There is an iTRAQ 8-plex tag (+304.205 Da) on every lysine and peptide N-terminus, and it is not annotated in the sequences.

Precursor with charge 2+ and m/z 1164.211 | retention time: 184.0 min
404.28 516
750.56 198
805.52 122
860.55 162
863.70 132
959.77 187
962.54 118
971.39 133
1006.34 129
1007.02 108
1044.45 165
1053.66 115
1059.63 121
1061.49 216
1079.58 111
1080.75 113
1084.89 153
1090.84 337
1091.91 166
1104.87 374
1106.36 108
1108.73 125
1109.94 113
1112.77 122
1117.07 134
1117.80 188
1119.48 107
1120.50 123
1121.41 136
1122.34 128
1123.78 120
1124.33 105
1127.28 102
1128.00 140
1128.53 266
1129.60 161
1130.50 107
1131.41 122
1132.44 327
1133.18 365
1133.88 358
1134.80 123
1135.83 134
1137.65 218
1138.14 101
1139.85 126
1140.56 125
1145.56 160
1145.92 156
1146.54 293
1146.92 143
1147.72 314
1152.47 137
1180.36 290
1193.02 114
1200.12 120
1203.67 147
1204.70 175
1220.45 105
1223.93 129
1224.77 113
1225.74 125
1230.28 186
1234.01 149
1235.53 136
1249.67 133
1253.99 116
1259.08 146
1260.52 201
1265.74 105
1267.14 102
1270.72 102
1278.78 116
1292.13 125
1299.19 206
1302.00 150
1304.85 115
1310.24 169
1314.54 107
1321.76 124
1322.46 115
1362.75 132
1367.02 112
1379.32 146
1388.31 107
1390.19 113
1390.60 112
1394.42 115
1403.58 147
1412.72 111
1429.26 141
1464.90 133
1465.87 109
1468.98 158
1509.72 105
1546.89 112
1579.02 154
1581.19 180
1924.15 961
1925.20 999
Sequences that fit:
- VPFVLTQDFLIVISK [fairly confident]
Modified residues: only the fixed ones
Monoisotopic mass: 2326.4126 Da
Matched intensity: 20%
Bond coverage: 5 of 14
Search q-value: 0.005
From protein: Phosphatidylinositol 4,5-bisphosphate 3-kinase catalytic subunit alpha isoform (Pik3ca, P42337)
Neutral mass: 2326.407 Da
Order not fixed by the main ion series: P2-L5, T6-D8, F9-L10, V12-K15
Explained peaks: b1+ (404.28) | y4+ (750.56) | b5+ (860.55) | y5+ (863.70) | y7+ (1123.78) | b8+ (1204.70) | b10+ (1464.90) | b10+ isotope (1465.87) | y14+ (1924.15) | y14+ isotope (1925.20)

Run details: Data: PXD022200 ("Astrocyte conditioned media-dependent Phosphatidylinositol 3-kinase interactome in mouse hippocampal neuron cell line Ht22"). Species of origin: Mus musculus. Light formalin crosslinking, p85 PI3K immunoprecipitation, urea denaturation, TCEP/4-vinylpyridine, trypsin digest, iTRAQ 8plex, pooled; C18 pH 2 cleanup plus high-pH RP fractions; 260-min nano-LC C18, Orbitrap Fusion SPS-MS3 reporter quantification. Sample details: strain: Ht22; material: cells; extract: PI3K p85 immunoprecipitate; mixed channels: astrocyte conditioned media x3, cell-free media x3, blocking-peptide negative control. Cleavage enzyme: trypsin. Peptides were fragmented with CID and the spectra were recorded on Orbitrap Fusion. Fragment m/z values are accurate only to about 0.5.